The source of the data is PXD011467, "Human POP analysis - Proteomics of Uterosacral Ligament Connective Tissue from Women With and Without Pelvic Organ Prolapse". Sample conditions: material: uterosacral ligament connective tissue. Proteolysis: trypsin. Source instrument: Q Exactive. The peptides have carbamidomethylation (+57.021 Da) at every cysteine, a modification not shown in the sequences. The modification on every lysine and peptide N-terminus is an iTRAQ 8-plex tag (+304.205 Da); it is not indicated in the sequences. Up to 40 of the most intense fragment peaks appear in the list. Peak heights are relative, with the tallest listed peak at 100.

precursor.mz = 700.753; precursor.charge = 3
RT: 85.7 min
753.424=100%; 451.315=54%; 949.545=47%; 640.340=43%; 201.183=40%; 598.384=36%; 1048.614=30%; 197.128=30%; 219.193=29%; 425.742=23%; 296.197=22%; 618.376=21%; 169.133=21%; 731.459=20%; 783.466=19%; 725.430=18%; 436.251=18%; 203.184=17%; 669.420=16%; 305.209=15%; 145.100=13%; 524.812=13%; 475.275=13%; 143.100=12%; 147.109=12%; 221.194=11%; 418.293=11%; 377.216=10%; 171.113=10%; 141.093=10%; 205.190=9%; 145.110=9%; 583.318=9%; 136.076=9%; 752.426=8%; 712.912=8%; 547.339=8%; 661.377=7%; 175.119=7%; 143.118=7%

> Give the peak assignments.
- y1, 451.315
- y2, 598.384
- y3, 669.420
- y4, 783.466
- b1, 436.251
- b2, 583.318
- b3, 640.340
- b4, 753.424
- b6, 949.545
- b7, 1048.614
- a4, 725.430
- int GI-CO, 143.118
- int PV-CO, 169.133
- int GI, 171.113
- int PV, 197.128
- int PVV, 296.197
- cleaved tag, 305.209

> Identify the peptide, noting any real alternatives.
MFGIPVVVAVNAFK
Reliability: almost certain, 99%
Not ruled out: nothing close

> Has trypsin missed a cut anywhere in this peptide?
Missed sites: 0.